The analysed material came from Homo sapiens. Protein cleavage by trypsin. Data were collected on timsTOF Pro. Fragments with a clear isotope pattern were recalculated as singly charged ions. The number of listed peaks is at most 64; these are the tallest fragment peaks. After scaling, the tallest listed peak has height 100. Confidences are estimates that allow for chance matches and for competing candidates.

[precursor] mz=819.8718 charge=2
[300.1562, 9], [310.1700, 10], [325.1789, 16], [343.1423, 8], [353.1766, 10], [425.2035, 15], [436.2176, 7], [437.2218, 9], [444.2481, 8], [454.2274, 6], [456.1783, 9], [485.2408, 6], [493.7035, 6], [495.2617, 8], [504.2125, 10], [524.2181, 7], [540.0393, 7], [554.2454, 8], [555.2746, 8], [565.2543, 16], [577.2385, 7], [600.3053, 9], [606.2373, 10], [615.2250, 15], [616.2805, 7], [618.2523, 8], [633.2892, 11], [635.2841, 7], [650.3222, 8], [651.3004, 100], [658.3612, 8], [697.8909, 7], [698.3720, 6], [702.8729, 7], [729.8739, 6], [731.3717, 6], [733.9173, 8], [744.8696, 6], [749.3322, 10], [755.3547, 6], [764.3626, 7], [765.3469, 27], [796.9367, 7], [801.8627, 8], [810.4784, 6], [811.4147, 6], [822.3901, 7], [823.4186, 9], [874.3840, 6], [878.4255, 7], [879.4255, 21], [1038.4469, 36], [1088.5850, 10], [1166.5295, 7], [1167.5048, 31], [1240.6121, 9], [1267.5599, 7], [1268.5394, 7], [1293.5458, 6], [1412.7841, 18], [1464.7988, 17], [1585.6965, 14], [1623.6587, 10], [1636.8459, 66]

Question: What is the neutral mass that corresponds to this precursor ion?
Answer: 1637.729 Da. Working: subtract the proton mass 1.00728 from the m/z, then multiply by 2.

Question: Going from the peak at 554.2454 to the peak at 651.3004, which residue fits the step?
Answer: gap=97.0550; residue=proline (P); residue mass=97.0528

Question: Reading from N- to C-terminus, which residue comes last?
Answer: That is lysine (K).

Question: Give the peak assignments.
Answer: y2 +YK 310.1700; y3 +D 425.2035; y4 +Q[Deamidated] 554.2454; y5 +P 651.3004; y6 +N 765.3469; y7 +I 878.4255; y8 +C[Carbamidomethyl] 1038.4469; y9 +E 1167.5048; y10 +T 1268.5394; y13++ +LGA 755.3547; b3 +ELG 300.1562; b8 874.3840; y5-H2O 633.2892; b4-H2O 353.1766; b5-H2O 454.2274; int TEC[Carbamidomethyl]I 504.2125

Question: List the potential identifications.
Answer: {"ELGATEC[Carbamidomethyl]INPQ[Deamidated]DYK": "secure"}

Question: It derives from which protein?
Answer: Alcohol dehydrogenase 1A (ADH1A, P07327), residues 235 to 248; number of other genes with the same peptide: 2.

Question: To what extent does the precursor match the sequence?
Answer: We calculate m/z 819.8694, so the error is +2.9 ppm.

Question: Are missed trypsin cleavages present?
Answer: Missed sites: 0.